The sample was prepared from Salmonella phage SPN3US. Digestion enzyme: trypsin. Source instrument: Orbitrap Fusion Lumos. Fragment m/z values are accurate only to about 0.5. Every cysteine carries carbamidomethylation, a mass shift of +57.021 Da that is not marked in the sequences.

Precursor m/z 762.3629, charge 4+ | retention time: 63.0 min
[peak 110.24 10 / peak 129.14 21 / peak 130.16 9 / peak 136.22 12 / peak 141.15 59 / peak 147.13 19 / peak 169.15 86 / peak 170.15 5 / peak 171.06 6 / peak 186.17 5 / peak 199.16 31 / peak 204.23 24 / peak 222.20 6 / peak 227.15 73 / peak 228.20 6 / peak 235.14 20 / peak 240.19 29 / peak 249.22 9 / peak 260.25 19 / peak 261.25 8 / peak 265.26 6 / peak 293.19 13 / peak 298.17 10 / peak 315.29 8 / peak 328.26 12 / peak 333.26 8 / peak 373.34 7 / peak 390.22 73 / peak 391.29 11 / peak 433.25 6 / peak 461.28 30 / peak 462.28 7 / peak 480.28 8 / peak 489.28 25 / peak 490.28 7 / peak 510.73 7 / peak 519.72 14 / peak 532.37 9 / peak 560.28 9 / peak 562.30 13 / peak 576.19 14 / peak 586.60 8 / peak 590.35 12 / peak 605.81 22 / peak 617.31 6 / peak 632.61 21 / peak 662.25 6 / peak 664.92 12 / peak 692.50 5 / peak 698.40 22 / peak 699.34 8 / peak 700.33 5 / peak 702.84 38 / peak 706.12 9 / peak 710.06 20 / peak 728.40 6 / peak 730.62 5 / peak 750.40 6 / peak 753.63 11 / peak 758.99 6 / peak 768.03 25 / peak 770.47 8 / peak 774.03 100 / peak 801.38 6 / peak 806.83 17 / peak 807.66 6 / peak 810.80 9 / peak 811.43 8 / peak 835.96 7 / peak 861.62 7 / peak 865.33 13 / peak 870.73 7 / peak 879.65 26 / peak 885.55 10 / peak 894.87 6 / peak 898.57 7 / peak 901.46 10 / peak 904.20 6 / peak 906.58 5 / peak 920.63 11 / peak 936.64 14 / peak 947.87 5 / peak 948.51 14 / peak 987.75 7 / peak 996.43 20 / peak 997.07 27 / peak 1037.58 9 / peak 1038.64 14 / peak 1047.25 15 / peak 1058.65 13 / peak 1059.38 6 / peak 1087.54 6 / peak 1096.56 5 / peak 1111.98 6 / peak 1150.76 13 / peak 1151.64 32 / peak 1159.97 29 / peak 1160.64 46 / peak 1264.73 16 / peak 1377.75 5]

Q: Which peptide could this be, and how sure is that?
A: APAPEYVPETPHHSDWQRPSFHFEGK 0.99

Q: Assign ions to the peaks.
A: 147.13 -> y1 | 204.23 -> y2 | 333.26 -> y3 | 480.28 -> y4 | 617.31 -> y5 | 948.51 -> y8 | 710.06 -> y11++ | 879.65 -> y14++ | 632.61 -> y15+++ | 996.43 -> y16++ | 664.92 -> y16+++ | 1047.25 -> y17++ | 1159.97 -> y19++ | 774.03 -> y19+++ | 169.15 -> b2 | 240.19 -> b3 | 728.40 -> b7 | 605.81 -> b16+++ | 129.14 -> y1-H2O | 186.17 -> y2-H2O | 1087.54 -> y9-NH3 | 222.20 -> b3-H2O | 1037.58 -> b10-H2O | 141.15 -> a2 | 810.80 -> y13++ or b21+++ | 936.64 -> y23+++ or b9-H2O | 110.24 -> H immonium | 136.22 -> Y immonium

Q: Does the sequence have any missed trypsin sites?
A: Zero missed sites.